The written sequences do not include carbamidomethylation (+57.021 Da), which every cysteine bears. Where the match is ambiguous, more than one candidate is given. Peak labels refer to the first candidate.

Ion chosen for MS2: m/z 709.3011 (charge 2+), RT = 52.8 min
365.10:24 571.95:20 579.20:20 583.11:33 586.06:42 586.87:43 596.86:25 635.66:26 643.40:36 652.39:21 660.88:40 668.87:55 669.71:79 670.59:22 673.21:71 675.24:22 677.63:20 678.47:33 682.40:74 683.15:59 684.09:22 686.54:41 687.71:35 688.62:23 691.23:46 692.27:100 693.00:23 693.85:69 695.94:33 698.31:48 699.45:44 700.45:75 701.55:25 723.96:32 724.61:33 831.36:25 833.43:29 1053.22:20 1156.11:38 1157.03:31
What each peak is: y3 +FAK = 365.10 | y5 +FA = 583.11 | y6 +V = 682.40 | y10 = 1156.11 | y11(2+) +M(+15.99) = 652.39 | b9 = 1053.22 | a5 or y10(2+) = 579.20 | precursor-18(2+) = 700.45 | y10 iso1 = 1157.03
Rank 1: NM(+15.99)DDDEVFAFAK, probability 90%
Calculated mass: 1416.5867 Da; Backbone bonds with an ion: 5 of 11; Neutral mass: 1416.588 Da; Order not fixed by the main ion series: D3-E6, F8-A9, F10-K12

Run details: Cleavage enzyme: trypsin. Fragmentation by CID. Expect fragment mass errors of up to 0.5 m/z.